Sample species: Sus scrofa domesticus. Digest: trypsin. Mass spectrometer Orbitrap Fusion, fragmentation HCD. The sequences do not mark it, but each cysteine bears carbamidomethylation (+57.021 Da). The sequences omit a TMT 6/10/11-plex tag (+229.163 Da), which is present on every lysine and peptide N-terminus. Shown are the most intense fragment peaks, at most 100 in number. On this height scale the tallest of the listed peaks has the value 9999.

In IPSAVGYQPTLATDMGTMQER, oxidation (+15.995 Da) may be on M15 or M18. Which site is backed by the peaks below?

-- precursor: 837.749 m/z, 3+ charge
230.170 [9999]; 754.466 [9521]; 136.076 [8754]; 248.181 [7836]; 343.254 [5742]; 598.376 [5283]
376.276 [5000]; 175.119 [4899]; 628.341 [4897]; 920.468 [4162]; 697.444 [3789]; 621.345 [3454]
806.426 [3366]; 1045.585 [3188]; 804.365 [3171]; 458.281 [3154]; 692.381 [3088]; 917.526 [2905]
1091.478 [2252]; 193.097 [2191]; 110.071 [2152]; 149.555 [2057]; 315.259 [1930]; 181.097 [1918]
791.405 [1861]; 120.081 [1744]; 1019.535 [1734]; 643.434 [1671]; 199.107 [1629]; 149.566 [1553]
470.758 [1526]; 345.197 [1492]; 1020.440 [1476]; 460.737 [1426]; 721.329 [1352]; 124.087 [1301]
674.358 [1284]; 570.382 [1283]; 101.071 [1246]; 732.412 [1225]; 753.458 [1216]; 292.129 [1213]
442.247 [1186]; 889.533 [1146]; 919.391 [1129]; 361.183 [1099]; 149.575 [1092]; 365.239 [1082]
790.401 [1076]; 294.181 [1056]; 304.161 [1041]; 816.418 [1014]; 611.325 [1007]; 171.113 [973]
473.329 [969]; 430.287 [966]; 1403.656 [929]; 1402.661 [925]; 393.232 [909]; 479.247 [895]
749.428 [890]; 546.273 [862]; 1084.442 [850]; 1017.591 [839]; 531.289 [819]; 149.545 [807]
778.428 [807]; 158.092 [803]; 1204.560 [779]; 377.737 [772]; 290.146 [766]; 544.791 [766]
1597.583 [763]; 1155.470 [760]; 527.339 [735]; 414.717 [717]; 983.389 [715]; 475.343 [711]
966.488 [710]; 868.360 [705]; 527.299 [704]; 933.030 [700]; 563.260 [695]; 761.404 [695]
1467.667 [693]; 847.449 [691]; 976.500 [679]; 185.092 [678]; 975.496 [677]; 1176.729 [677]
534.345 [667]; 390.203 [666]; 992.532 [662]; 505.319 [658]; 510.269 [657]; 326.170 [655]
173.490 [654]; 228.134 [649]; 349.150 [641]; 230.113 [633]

Localized to M15: IPSAVGYQPTLATDM[+15.9949]GTMQER. y4 at 563.260 and y6 at 721.329 can be explained by M15 but not by M18.

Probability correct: 0.99
Peak assignments: 101.071 immonium Q; 136.076 immonium Y; 158.092 y1-NH3; 175.119 y1; 228.134 int AVG; 230.170 intact tag; 304.161 y2; 315.259 a1; 343.254 b1; 349.150 int GYQ; 527.339 b3; 563.260 y4; 570.382 a4; 598.376 b4; 697.444 b5; 721.329 y6; 754.466 b6; 804.365 y7-CH4SO; 816.418 p-CH4SO(3+); 868.360 y7; 889.533 a7; 917.526 b7; 919.391 y8-CH4SO; 983.389 y8; 1017.591 a8; 1020.440 y9-CH4SO; 1045.585 b8; 1084.442 y9; 1091.478 y10-CH4SO; 1155.470 y10; 1204.560 y11-CH4SO; 1402.661 y13-CH4SO; 1403.656 y13-CH4SO 13C